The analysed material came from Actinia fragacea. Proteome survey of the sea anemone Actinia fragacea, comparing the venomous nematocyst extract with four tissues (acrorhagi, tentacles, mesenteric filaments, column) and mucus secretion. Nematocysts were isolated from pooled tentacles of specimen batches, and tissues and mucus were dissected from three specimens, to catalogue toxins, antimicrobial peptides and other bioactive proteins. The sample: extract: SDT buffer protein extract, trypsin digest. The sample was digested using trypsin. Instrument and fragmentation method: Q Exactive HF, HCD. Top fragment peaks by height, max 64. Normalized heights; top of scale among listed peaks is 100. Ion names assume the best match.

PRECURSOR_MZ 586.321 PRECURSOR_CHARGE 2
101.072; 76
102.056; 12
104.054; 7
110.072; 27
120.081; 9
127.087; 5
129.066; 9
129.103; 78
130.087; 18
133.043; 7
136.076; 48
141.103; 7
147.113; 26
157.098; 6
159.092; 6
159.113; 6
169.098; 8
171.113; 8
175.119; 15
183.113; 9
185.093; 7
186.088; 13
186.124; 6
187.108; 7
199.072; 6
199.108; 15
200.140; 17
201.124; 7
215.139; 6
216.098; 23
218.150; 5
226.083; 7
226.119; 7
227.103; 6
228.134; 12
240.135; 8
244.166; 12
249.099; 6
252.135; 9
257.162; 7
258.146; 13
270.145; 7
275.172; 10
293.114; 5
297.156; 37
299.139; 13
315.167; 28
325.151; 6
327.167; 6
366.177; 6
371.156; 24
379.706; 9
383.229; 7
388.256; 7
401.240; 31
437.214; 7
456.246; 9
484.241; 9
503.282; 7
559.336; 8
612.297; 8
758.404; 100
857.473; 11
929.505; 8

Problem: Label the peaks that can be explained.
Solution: 147.113 [y1+], 275.172 [y2+], 388.256 [y3+], 503.282 [y4+], 758.404 [y7+], 379.706 [y7++], 857.473 [y8+], 187.108 [b2+], 315.167 [b3+], 129.103 [y1-H2O+], 130.087 [y1-NH3+], 257.162 [y2-H2O+], 258.146 [y2-NH3+], 169.098 [b2-H2O+], 297.156 [b3-H2O+], 159.113 [a2+], 371.156 [int(PSAD)], 484.241 [int(PSADI)], 612.297 [int(PSADIQ)], 101.072 [imm Q]

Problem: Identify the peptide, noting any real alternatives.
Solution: VSQVPSADIQK - 99%